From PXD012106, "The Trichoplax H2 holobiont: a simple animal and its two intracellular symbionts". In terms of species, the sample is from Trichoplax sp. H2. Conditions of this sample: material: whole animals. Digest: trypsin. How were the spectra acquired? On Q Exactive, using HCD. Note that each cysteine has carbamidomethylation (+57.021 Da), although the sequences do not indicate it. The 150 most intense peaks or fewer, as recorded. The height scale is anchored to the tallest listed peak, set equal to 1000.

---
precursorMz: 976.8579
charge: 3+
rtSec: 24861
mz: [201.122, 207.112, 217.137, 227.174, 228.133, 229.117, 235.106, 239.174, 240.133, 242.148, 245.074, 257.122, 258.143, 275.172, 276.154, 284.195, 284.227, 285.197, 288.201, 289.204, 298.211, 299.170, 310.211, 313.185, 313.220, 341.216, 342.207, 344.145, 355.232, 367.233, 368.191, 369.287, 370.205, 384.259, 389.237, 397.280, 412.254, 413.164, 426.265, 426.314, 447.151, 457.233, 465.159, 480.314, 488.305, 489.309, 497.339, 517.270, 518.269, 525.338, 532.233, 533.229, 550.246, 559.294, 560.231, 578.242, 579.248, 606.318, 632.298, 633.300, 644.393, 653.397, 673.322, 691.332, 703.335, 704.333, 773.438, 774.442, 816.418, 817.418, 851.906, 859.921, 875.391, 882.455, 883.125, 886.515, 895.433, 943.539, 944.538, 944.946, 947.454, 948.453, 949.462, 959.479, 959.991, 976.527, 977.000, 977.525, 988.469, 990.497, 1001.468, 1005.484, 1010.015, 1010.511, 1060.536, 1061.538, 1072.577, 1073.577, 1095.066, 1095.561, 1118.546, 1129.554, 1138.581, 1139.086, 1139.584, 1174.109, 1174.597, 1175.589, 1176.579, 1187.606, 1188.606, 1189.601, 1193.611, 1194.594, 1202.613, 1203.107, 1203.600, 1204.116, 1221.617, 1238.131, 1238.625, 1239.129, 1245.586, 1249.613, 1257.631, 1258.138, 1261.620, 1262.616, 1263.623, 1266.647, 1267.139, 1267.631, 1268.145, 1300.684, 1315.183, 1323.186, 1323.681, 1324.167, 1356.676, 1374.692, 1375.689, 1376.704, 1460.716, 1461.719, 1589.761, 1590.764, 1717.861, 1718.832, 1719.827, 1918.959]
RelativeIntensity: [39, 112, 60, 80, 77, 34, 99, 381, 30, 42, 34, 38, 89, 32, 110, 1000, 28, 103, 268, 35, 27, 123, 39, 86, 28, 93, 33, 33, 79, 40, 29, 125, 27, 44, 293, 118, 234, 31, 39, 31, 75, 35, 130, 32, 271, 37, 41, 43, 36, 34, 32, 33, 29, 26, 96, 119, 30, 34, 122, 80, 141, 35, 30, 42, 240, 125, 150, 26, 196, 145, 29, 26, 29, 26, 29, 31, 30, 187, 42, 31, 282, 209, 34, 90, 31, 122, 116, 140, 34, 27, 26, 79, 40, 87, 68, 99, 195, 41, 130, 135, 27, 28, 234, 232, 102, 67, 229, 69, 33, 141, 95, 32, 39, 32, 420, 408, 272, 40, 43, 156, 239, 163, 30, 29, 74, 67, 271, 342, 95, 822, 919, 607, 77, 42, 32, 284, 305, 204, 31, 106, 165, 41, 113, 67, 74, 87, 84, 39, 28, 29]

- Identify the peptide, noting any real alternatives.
  VAIIGAGASGLTSLKECIDEGIEGVVLEK 99%

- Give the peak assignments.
  201.12: int SL | 227.17: int II | 229.12: int ID | 242.15: int IGA | 245.07: int DE | 257.12: int GAGA | 258.14: y2-H2O | 276.15: y2 | 284.20: b3 | 285.20: b3 13C | 298.21: int AII | 299.17: int IGAG | 355.23: int AIIG | 369.29: a4 | 389.24: y3 | 397.28: b4 | 488.31: y4 | 489.31: y4 13C | 497.34: a6 | 525.34: b6 | 644.39: y6 | 653.40: b8 | 773.44: y7 | 774.44: y7 13C | 882.46: y26+++ | 886.52: y8 | 943.54: y9 | 944.54: y9 13C | 959.48: y17++ | 1010.02: y18++ | 1010.51: y18++ 13C | 1072.58: y10 | 1073.58: y10 13C | 1095.07: y20++ | 1095.56: y20++ 13C | 1138.58: y21++ | 1139.09: y21++ 13C | 1139.58: y21++ 13C2 | 1174.11: y22++ | 1187.61: y11 | 1188.61: y11 13C | 1189.60: y11 13C2 | 1193.61: y23-H2O++ | 1202.61: y23++ | 1203.11: y23++ 13C | 1203.60: y23++ 13C2 | 1238.13: y24++ | 1238.63: y24++ 13C | 1239.13: y24++ 13C2 | 1257.63: y25-H2O++ | 1258.14: y25-H2O++ 13C | 1266.65: y25++ | 1267.14: y25++ 13C | 1267.63: y25++ 13C2 | 1300.68: y12 | 1323.19: y26++ | 1323.68: y26++ 13C | 1460.72: y13 | 1461.72: y13 13C | 1589.76: y14 | 1590.76: y14 13C | 1717.86: y15